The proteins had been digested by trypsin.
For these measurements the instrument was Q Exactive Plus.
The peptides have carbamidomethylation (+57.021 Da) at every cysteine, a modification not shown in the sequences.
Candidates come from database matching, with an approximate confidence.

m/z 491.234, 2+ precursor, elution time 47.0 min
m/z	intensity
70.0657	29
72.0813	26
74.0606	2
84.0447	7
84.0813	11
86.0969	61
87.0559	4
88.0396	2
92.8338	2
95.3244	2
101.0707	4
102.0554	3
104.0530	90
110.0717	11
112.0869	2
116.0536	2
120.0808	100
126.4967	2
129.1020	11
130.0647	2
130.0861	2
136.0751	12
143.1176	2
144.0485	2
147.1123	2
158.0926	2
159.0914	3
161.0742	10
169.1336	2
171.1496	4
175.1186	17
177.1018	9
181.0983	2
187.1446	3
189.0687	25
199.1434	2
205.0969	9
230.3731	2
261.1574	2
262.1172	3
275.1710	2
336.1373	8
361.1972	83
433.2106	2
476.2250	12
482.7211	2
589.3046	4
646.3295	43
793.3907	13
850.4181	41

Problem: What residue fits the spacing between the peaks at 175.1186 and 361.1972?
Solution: gap=186.0786; residue=tryptophan (W); residue mass=186.0793

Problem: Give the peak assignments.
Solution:
86.0969	immonium L/I
88.0396	immonium D
104.0530	immonium M
112.0869	immonium R-17
120.0808	immonium F
158.0926	y1-17
159.0914	immonium W
161.0742	a2
175.1186	y1
177.1018	internal GF-28
189.0687	b2
205.0969	internal GF
262.1172	internal GFG
336.1373	b3
361.1972	y2
433.2106	internal FGID
476.2250	y3
482.7211	precursor-17^2+
589.3046	y4
646.3295	y5
793.3907	y6
850.4181	y7

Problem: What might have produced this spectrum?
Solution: MGFGIDWR (0.99)